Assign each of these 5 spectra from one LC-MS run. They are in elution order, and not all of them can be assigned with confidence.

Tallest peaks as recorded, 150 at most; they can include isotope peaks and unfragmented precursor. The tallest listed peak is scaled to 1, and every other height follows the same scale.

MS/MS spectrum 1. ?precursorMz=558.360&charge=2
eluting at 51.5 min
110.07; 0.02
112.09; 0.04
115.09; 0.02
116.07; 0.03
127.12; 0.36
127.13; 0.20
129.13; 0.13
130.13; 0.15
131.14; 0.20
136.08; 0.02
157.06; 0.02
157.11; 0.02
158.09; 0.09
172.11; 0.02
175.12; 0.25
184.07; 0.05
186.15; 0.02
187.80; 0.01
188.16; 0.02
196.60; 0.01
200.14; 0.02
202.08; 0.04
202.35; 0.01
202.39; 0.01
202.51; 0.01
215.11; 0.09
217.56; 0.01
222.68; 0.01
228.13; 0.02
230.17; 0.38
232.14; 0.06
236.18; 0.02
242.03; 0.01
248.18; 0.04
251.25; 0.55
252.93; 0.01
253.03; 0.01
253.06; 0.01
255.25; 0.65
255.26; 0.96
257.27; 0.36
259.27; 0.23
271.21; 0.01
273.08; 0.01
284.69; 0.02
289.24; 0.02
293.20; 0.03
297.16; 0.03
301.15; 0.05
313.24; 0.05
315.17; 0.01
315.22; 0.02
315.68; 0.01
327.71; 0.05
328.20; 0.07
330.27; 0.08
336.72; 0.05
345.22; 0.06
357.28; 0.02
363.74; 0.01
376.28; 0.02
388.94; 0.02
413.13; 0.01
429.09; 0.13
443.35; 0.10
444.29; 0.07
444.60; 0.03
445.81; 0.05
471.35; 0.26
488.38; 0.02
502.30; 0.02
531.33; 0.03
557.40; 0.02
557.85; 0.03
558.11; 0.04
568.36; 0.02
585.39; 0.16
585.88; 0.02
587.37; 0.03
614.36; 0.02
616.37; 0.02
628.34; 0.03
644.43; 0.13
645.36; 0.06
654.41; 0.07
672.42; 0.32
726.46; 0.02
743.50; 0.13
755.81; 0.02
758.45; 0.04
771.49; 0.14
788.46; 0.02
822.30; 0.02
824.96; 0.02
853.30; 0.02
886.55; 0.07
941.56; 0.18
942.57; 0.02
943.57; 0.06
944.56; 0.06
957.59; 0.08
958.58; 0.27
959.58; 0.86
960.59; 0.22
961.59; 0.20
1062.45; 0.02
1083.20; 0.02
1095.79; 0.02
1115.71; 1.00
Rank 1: K[TMT6plex]LNSVLGR, fairly confident; alternatively [TMT6plex]-KLNSVLGR, doubtful
What each peak is under the best match: 112.09: imm. R-NH3 | 127.12: reporter | 127.13: reporter | 129.13: reporter | 130.13: reporter | 131.14: reporter | 157.11: y1-H2O | 158.09: y1-NH3 | 175.12: y1 | 215.11: y2-NH3 | 230.17: whole tag | 232.14: y2 | 297.16: internal-LNS-H2O | 301.15: internal-NSV | 315.17: internal-LNS | 327.71: b4-H2O²⁺ | 328.20: y3-NH3 | 330.27: a1 | 336.72: b4²⁺ | 345.22: y3 | 443.35: a2 | 444.29: y4 | 471.35: b2 | 531.33: y5 | 585.39: b3 | 628.34: y6-NH3 | 644.43: a4 | 645.36: y6 | 654.41: b4-H2O | 672.42: b4 | 743.50: a5 | 758.45: y7 | 771.49: b5 | 1115.71: precursor

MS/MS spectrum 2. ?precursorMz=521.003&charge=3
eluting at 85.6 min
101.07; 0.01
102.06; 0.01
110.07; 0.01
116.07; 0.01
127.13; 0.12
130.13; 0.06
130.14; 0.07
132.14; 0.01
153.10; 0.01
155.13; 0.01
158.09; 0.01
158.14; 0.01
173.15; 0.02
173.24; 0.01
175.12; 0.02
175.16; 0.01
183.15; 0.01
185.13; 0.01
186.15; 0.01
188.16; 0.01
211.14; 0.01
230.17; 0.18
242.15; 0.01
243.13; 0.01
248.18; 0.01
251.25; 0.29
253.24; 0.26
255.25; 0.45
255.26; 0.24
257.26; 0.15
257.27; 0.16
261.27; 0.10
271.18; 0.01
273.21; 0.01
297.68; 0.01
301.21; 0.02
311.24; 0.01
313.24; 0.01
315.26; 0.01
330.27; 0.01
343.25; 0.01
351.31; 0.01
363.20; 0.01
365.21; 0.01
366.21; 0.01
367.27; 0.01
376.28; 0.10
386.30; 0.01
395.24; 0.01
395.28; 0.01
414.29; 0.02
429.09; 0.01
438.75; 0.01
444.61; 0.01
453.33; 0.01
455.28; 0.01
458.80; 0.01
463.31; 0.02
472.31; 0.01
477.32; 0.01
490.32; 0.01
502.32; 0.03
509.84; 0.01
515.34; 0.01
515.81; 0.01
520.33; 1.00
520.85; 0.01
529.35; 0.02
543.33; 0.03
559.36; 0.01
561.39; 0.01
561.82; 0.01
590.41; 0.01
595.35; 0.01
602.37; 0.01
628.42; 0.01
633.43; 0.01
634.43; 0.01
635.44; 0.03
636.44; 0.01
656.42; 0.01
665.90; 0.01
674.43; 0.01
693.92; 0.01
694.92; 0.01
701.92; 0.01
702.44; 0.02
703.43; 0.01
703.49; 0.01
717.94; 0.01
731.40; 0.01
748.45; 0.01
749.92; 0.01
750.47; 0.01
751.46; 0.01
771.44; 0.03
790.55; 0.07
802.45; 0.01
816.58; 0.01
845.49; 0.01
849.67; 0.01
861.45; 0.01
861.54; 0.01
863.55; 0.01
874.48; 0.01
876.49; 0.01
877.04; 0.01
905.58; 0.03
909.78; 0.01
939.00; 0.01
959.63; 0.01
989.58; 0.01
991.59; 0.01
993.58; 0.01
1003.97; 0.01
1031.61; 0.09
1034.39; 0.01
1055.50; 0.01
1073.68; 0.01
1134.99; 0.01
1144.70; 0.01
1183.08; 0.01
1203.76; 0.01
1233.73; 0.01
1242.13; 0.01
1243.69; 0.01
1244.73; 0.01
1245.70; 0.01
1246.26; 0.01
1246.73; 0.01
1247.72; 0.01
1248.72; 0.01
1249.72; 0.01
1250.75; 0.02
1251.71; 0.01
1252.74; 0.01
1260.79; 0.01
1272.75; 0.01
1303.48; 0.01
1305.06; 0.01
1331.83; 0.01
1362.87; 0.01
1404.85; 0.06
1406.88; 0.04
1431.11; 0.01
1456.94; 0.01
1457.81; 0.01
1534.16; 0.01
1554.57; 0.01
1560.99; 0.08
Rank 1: [TMT6plex]-ALELN[Deamidated]GK[TMT6plex]K[TMT6plex], fairly confident
What each peak is: 102.06: imm. E | 127.13: reporter | 130.13: reporter | 130.14: reporter | 230.17: whole tag | 273.21: a1 | 301.21: b1 | 367.27: y2²⁺ | 376.28: y1 | 386.30: a2 | 414.29: b2 | 509.84: y5²⁺ | 515.34: a3 | 543.33: b3 | 628.42: a4 | 656.42: b4 | 771.44: b5 | 790.55: y3 | 905.58: y4 | 1260.79: y7 | 1560.99: precursor

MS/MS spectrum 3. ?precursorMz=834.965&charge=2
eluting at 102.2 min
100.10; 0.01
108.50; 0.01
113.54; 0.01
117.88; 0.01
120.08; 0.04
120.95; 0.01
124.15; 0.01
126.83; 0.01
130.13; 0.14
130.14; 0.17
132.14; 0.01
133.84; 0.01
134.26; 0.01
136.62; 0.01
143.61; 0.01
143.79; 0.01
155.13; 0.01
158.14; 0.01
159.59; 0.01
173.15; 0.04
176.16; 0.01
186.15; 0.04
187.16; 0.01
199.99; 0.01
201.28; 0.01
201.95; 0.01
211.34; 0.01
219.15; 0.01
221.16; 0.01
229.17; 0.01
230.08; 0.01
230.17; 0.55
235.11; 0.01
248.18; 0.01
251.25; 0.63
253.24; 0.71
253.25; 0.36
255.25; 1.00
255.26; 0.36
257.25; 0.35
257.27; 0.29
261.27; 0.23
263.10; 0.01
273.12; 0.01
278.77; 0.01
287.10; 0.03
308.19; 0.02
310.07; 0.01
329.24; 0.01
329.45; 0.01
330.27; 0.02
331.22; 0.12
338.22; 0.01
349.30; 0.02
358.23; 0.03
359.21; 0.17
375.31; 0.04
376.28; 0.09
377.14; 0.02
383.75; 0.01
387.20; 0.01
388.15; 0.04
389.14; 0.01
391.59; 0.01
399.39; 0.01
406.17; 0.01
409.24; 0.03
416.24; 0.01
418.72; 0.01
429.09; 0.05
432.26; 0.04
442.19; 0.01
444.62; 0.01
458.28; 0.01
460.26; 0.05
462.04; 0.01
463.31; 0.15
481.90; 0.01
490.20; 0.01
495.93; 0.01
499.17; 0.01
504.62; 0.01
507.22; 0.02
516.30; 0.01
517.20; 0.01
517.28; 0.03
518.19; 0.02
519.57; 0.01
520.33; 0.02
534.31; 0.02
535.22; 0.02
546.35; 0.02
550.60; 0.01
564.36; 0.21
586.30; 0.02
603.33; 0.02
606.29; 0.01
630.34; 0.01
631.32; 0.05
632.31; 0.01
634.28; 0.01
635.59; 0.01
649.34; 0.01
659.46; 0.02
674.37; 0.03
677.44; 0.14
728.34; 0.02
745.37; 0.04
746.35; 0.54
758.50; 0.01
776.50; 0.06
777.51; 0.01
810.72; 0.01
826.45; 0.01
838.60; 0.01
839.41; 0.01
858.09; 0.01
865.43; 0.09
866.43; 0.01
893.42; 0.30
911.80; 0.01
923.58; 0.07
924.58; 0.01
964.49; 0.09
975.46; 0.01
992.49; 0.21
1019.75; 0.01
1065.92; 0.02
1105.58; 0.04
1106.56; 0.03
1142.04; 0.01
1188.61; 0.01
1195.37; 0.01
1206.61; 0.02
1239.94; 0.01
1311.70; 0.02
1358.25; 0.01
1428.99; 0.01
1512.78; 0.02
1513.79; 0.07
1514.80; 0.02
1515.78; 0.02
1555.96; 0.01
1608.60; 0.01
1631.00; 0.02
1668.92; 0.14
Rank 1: [TMT6plex]-QTGN[Deamidated]DFVITSK[TMT6plex], tentative; alternatively [TMT6plex]-Q[Deamidated]TGNDFVITSK[TMT6plex], tentative
What each peak is under the best match: 120.08: imm. F | 130.13: reporter | 130.14: reporter | 230.17: whole tag | 358.23: b1 | 376.28: y1 | 463.31: y2 | 516.30: b3 | 546.35: y3-H2O | 564.36: y3 | 603.33: a4 | 631.32: b4 | 677.44: y4 | 728.34: b5-H2O | 746.35: b5 | 758.50: y5-H2O | 776.50: y5 | 777.51: y5+i | 826.45: precursor-NH3²⁺ | 865.43: a6 | 866.43: a6+i | 893.42: b6 | 923.58: y6 | 924.58: y6+i | 964.49: a7 | 975.46: b7-NH3 | 992.49: b7 | 1105.58: b8 | 1188.61: b9-H2O | 1206.61: b9 | 1311.70: y10 | 1668.92: precursor

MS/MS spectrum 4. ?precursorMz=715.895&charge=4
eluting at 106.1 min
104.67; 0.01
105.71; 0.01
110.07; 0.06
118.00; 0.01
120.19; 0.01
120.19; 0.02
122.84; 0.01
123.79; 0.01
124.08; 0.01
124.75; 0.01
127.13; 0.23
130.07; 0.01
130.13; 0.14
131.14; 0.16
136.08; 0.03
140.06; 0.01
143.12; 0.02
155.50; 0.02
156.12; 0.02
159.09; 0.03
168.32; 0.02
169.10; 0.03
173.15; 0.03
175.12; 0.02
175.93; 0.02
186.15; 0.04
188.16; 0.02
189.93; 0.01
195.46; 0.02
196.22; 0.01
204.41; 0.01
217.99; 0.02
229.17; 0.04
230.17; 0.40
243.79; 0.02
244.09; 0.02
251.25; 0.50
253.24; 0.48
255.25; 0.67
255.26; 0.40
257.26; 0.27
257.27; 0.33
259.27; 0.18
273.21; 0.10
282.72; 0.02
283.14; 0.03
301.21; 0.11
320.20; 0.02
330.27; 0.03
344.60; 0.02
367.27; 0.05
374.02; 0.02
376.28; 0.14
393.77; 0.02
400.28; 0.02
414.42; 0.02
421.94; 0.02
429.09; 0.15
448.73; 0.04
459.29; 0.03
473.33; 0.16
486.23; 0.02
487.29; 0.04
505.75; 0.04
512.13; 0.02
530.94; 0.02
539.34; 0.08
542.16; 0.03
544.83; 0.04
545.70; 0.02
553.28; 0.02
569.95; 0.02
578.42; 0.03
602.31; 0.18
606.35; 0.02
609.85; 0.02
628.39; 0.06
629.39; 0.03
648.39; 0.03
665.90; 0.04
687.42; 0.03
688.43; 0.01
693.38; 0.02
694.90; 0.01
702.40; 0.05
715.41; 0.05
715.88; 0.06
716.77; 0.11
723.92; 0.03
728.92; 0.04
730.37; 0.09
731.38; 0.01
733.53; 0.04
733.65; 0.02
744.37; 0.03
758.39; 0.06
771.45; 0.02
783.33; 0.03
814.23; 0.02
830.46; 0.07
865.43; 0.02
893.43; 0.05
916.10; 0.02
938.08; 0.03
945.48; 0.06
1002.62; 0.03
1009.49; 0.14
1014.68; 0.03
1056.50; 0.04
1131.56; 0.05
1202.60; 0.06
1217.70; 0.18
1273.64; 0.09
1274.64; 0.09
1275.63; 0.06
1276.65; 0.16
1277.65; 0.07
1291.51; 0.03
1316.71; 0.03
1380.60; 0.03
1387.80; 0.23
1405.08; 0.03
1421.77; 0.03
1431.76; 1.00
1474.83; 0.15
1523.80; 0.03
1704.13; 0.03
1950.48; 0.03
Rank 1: [TMT6plex]-K[TMT6plex]IVC[Carbamidomethyl]EELGSPAN[Deamidated]SAVNC[Carbamidomethyl]VPK[TMT6plex], doubtful; alternatively [TMT6plex]-K[TMT6plex]IVC[Carbamidomethyl]EELGSPANSAVN[Deamidated]C[Carbamidomethyl]VPK[TMT6plex], doubtful
What each peak is under the best match: 127.13: reporter | 130.13: reporter | 131.14: reporter | 230.17: whole tag | 376.28: y1 | 473.33: y2 | 544.83: b5²⁺ | 665.90: b7²⁺ | 728.92: b9-H2O²⁺ | 1217.70: b6 | 1387.80: b8 | 1474.83: b9

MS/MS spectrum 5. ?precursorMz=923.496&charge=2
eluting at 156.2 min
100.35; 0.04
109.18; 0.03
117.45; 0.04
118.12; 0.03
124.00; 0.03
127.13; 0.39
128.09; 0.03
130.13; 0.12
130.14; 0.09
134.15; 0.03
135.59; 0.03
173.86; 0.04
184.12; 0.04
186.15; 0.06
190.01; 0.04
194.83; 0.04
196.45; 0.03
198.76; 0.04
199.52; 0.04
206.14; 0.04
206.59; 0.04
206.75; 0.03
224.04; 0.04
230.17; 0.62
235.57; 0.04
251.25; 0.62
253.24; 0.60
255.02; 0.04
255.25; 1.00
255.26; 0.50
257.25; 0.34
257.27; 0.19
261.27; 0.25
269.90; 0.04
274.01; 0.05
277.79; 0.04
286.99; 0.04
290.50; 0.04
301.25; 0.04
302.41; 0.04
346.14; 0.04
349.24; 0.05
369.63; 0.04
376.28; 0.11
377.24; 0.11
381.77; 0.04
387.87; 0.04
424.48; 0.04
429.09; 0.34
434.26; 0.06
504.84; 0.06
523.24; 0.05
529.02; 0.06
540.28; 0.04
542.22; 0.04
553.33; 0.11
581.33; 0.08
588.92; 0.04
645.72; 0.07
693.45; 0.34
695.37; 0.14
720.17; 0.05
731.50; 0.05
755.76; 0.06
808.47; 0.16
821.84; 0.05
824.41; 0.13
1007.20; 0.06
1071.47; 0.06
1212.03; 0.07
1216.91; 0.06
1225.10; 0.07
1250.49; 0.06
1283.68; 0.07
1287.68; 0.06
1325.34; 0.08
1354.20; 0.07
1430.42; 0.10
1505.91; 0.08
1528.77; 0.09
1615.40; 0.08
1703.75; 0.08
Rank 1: [TMT6plex]-FGFNEVDN[Deamidated]GFLK[TMT6plex], tentative
What each peak is: 127.13: reporter | 130.13: reporter | 130.14: reporter | 230.17: whole tag | 349.24: a1 | 376.28: y1 | 377.24: b1 | 434.26: b2 | 553.33: a3 | 581.33: b3 | 693.45: y4 | 695.37: b4 | 808.47: y5 | 824.41: b5

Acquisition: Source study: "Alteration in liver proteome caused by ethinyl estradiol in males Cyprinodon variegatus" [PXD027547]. This sample is of Cyprinodon variegatus origin. The protease here was trypsin. Instrument = LTQ Orbitrap Elite.